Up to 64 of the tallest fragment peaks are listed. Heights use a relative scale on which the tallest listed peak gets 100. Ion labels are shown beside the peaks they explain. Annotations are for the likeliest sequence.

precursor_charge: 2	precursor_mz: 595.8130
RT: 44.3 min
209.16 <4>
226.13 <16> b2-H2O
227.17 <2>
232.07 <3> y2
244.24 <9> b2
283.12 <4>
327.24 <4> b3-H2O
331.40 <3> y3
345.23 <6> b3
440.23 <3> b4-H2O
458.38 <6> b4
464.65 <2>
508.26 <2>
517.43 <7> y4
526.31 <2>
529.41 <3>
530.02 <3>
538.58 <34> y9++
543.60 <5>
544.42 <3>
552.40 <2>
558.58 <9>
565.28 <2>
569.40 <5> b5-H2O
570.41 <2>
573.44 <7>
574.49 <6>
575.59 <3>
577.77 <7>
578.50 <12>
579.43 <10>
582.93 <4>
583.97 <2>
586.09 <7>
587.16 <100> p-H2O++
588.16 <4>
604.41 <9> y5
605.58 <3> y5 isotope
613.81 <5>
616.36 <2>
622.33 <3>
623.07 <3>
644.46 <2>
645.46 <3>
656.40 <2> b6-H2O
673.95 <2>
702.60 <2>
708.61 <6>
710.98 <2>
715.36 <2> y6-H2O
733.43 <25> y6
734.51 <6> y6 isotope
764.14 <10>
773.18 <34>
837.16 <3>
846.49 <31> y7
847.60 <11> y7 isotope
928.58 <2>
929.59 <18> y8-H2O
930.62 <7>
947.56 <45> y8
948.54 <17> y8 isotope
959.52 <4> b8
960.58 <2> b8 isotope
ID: DKTLESWVGR (confident, 99%)
PTMs: none
Error: +1.9 ppm
Backbone bonds with an ion: 8 of 9
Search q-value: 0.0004

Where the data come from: Derived from Magallana gigas. Recorded for this sample: material: gill mitochondria. Digestion of the proteins employed trypsin. Dissociation method: CID. Fragment masses are of low resolution, good to about 0.5 m/z.